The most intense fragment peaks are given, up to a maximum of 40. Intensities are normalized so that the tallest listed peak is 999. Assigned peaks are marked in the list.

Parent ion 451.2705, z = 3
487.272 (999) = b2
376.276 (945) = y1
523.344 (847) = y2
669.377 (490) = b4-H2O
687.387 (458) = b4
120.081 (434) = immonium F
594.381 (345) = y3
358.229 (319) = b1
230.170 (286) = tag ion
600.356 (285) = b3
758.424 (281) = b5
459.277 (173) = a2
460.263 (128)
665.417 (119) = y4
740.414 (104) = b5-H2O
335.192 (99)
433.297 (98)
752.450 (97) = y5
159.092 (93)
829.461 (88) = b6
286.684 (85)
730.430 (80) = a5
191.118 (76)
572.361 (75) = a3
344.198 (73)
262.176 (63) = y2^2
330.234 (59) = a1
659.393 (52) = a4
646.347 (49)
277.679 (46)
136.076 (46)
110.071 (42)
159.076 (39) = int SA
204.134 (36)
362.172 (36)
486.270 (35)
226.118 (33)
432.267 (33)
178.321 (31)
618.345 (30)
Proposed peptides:
1. [TMT6plex]-QEISAAFK[TMT6plex] | very strong
Modifications: a TMT 6/10/11-plex tag on the N-terminus and a TMT 6/10/11-plex tag on K8; Matched intensity: 86%; Bonds covered: 7 of 7; Protein: Annexin A5 (ANXA5, P08758); Taxon: Homo sapiens

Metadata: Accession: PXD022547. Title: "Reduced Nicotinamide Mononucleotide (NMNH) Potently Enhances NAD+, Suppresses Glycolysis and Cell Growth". Source organism: Homo sapiens. The sample: material: cultured cells. Digestion: trypsin. Measured on Orbitrap Fusion Lumos (HCD).